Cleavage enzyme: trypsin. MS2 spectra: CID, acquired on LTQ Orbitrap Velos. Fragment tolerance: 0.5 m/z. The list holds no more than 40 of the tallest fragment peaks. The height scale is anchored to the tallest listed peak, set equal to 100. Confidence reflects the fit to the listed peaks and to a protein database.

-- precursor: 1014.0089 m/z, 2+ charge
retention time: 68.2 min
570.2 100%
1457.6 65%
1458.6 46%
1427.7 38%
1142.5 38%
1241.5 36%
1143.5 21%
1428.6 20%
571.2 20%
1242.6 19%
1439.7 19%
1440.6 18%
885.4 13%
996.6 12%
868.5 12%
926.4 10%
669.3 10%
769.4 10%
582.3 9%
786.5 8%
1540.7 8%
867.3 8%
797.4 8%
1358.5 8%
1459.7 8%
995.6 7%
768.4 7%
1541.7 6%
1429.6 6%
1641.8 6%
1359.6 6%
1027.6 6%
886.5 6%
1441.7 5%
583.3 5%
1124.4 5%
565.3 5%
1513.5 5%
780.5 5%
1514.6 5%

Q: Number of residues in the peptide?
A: 17 residues long.

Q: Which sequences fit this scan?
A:
* SANLTLWVDTEQVPYYK (secure)

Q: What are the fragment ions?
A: 570.2 y4, 669.3 y5 +V, 797.4 y6 +Q, 926.4 y7 +E, 1027.6 y8 +T, 1142.5 y9 +D, 1241.5 y10 +V, 1427.7 y11 +W, 1540.7 y12 +L, 1641.8 y13 +T, 786.5 b7, 885.4 b8 +V, 1358.5 b12, 1457.6 b13 +V, 780.5 y6-NH3, 1124.4 y9-H2O, 582.3 b6-H2O, 768.4 b7-H2O, 769.4 b7-NH3, 867.3 b8-H2O, 868.5 b8-NH3, 1439.7 b13-H2O, 571.2 y4 isotope, 886.5 b8 isotope, 1143.5 y9 isotope, 1242.6 y10 isotope, 1359.6 b12 isotope, 1428.6 y11 isotope, 1458.6 b13 isotope, 1541.7 y12 isotope

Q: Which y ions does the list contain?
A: y4, y5, y6, y7, y8, y9, y10, y11, y12 and y13.